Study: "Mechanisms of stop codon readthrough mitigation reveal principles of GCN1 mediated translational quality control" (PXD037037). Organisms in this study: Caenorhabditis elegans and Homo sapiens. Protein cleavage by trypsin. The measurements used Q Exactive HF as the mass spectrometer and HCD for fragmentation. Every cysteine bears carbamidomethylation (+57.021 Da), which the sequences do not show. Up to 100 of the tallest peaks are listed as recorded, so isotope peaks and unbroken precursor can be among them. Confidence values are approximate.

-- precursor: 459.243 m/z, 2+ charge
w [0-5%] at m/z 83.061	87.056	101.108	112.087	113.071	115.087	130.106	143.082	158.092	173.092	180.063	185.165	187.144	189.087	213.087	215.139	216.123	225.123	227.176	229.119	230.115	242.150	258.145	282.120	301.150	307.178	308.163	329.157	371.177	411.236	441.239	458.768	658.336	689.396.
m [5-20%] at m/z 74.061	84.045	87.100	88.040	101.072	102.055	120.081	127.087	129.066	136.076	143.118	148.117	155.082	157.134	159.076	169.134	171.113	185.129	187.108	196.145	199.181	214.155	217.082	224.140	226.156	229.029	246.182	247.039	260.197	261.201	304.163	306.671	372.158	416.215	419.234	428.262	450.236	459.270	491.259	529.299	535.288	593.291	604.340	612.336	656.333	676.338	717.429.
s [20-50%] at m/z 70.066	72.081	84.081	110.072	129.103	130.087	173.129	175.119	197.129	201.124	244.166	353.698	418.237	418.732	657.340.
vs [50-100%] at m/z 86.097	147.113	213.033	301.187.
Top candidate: QLM[Oxidation]LDGPK
Confidence: 0.99
Close rivals: none
Modified residues: oxidation on M3
Elemental formula: C39H68N10O13S
Intensity explained: 43%
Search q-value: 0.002
Protein match: Guanyl-specific ribonuclease pgl-1 (pgl-1, Q9TZQ3)
Protein positions: 206-213
Species: Caenorhabditis elegans
Residues the ladder does not order: Q1-L2
Peak annotations:
70.066 → imm. P
84.045 → imm. Q-17
84.081 → imm. K-17
86.097 → imm. L/I
87.100 → imm. L/I iso1
88.040 → imm. D
101.072 → a1
101.108 → imm. K
129.103 → y1-18
130.087 → y1-17
130.106 → y1-18 iso1
147.113 → y1
148.117 → y1 iso1
214.155 → a2
224.140 → b2-18
225.123 → b2-17
226.156 → y2-18
242.150 → b2
244.166 → y2
301.187 → y3
371.177 → b3-18
372.158 → b3-17
416.215 → y4
450.236 → parent-18^2+
529.299 → y5
612.336 → y6-64
676.338 → y6